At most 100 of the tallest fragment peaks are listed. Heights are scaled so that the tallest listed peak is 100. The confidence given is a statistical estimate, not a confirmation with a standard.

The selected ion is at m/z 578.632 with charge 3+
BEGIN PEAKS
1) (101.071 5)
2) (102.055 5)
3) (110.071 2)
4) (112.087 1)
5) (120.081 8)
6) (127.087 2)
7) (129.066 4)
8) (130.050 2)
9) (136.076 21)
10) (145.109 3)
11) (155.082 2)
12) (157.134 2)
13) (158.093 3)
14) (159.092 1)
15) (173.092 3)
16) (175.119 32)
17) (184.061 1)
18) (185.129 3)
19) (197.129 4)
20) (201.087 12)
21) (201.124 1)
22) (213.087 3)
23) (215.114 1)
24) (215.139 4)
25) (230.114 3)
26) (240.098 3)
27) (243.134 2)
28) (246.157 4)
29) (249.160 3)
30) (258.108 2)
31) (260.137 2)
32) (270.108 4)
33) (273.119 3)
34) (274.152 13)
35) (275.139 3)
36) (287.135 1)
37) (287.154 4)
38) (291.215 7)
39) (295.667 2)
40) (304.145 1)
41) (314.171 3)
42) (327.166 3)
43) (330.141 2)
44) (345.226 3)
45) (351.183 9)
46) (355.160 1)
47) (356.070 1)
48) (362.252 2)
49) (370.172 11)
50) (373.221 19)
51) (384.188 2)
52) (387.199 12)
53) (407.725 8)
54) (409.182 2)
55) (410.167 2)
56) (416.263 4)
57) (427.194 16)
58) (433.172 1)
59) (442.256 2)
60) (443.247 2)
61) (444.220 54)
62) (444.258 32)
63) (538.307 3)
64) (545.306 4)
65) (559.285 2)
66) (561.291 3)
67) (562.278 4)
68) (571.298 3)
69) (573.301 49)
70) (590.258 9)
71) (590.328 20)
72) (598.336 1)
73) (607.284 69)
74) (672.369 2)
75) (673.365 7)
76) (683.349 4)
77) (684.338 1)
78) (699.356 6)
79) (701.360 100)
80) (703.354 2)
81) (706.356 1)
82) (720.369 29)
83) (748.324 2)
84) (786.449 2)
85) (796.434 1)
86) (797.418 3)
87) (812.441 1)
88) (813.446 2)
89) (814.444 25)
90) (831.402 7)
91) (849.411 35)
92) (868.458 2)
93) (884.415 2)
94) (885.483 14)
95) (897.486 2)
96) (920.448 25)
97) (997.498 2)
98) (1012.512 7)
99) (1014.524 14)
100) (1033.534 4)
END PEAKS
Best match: (itraq4)-EVAEQLAEIYGPDR, probability 99%
Modified residues: an iTRAQ 4-plex tag on the N-terminus | Theoretical neutral mass: 1732.8754 Da | Matched intensity: 83% | Backbone bonds with an ion: 12 of 13 | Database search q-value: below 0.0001 | From protein: Dolichol-phosphate mannosyltransferase subunit 1 (Dpm1, O70152) | Position in protein: 73-86 | Organism: Mus musculus | Precursor neutral mass: 1732.874 Da
Peak identities: {"101.071": "imm. Q", "102.055": "imm. E", "112.087": "imm. R-NH3", "127.087": "int GP-CO", "136.076": "imm. Y", "145.109": "intact tag", "155.082": "int GP", "157.134": "int LA-CO", "158.093": "y1-NH3", "173.092": "int AE-CO", "175.119": "y1", "185.129": "int LA", "201.087": "int AE", "213.087": "int PD", "215.139": "int EI-CO", "230.114": "int EQ-CO", "240.098": "int EQ-H2O", "243.134": "int EI", "246.157": "a1", "258.108": "int EQ", "270.108": "int GPD", "273.119": "y2-NH3", "274.152": "b1", "304.145": "y5(2+)", "314.171": "int LAE", "345.226": "a2", "370.172": "y3-NH3", "373.221": "b2", "387.199": "y3", "416.263": "a3", "427.194": "y4-NH3", "433.172": "int YGPD", "444.220": "y4", "444.258": "b3", "545.306": "a4", "573.301": "b4", "590.258": "y5-NH3", "607.284": "y5", "673.365": "a5", "683.349": "b5-H2O", "684.338": "b5-NH3", "701.360": "b5", "720.369": "y6", "786.449": "a6", "796.434": "b6-H2O", "797.418": "b6-NH3", "814.444": "b6", "831.402": "y7-H2O", "849.411": "y7", "868.458": "b7-NH3", "885.483": "b7", "920.448": "y8", "997.498": "b8-NH3", "1014.524": "b8", "1033.534": "y9"}

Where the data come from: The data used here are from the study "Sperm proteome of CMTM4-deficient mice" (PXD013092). The material is from Mus musculus. Recorded for this sample: material: sperm; itraq mix: Cmtm4 knockout and wild type. The peptides result from digestion with trypsin. The spectra were recorded on Q Exactive.